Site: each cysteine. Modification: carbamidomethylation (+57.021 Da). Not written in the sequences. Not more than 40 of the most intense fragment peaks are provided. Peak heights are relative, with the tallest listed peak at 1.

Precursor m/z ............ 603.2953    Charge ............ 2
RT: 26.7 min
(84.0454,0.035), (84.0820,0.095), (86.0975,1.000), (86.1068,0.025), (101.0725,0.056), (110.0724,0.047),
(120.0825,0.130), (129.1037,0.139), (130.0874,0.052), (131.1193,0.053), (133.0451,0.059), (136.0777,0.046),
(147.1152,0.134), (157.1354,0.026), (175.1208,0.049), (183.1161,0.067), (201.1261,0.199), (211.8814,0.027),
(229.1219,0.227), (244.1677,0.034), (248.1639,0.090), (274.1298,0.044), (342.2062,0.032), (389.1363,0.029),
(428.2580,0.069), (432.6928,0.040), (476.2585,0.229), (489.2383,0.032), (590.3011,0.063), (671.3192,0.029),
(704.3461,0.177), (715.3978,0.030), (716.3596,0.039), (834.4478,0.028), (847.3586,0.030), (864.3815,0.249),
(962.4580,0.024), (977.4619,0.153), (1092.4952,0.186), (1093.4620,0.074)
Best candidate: IDLCNNPMTK - confident, 99%
Modifications: only the fixed ones; Formula: C49H84N14O17S2; Theoretical neutral mass: 1204.5580 Da; Error: +14.9 ppm; Share of listed intensity explained: 77%; Cleavages seen: 8 of 9; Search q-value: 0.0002; Protein match: UDP-glucose:glycoprotein glucosyltransferase 1 (UGGT1, Q9NYU2); Protein positions: 1490-1499; Neutral mass: 1204.576 Da
What each peak is: 84.0820 Imm-K-NH3, 86.0975 Imm-L/I, 129.1037 y1-H2O, 130.0874 y1-NH3, 133.0451 Imm-C(cam), 147.1152 y1, 201.1261 a2, 229.1219 b2, 248.1639 y2, 342.2062 b3, 432.6928 y7^2+, 476.2585 y4, 489.2383 y8^2+, 590.3011 y5, 704.3461 y6, 847.3586 y7-NH3, 864.3815 y7, 977.4619 y8, 1092.4952 y9

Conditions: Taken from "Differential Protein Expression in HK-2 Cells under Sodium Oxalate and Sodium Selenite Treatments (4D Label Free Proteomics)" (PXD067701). Sample origin: Homo sapiens. Sample details: strain: HK-2; material: cells. The protease used was trypsin. Fragmentation: HCD; instrument: Q Exactive.